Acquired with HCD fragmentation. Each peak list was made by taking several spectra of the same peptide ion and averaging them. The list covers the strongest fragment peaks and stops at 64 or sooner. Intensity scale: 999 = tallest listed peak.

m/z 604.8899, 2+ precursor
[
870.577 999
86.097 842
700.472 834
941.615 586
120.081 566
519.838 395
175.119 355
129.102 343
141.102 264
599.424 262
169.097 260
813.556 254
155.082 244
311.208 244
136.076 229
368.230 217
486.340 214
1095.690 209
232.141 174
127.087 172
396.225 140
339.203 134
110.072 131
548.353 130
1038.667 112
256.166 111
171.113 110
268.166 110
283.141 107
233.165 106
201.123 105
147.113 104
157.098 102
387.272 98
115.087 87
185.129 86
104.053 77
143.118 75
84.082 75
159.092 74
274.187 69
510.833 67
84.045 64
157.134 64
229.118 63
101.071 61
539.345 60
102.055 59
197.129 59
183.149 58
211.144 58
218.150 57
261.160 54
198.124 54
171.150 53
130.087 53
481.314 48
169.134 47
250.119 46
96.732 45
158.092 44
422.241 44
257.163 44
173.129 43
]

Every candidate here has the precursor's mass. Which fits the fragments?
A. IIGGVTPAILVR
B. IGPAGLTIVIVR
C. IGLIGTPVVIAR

The peptide is IGPAGLTIVIVR (B).

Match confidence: almost certain, 99%
Annotated peaks: 175.119 y1, 274.187 y2, 387.272 y3, 486.340 y4, 599.424 y5, 700.472 y6, 813.556 y7, 870.577 y8, 941.615 y9, 1038.667 y10, 519.838 y10²⁺, 1095.690 y11, 548.353 y11²⁺, 171.113 b2, 268.166 b3, 339.203 b4, 396.225 b5, 158.092 y1-NH3, 257.163 y2-NH3, 510.833 y10-H2O²⁺, 539.345 y11-H2O²⁺, 143.118 a2, 311.208 a4, 368.230 a5, 127.087 int(GP-CO), 141.102 int(PA-CO), 155.082 int(GP), 169.097 int(PA), 283.141 int(GPAG), 86.097 L/I immonium